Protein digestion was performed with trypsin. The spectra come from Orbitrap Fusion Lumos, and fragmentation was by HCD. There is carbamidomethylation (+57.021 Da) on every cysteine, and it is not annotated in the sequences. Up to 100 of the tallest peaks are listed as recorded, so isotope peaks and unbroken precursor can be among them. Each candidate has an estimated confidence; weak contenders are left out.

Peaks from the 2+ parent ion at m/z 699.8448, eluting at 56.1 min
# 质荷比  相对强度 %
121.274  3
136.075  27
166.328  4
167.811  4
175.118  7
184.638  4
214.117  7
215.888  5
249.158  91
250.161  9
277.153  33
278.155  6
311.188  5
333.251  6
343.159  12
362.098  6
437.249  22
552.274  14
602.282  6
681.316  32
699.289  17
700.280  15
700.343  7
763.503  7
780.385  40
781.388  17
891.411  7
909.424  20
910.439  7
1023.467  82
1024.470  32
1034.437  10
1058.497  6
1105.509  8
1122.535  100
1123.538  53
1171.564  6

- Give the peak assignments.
  Y immonium	136.075
y1	175.118
int. VN	214.117
a2	249.158
a2 iso1	250.161
b2	277.153
b2 iso1	278.155
int. VNE	343.159
y3	437.249
y4	552.274
b5-17	602.282
y5	681.316
y6	780.385
y6 iso1	781.388
y7-18	891.411
y7	909.424
y8	1023.467
y8 iso1	1024.470
y9-17	1105.509
y9	1122.535
y9 iso1	1123.538

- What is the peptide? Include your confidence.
  1) YIVNEVQ(deam)DVYR	99%

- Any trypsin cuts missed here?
  None were missed.

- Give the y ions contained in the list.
  y1, y3, y4, y5, y6, y7, y8 and y9.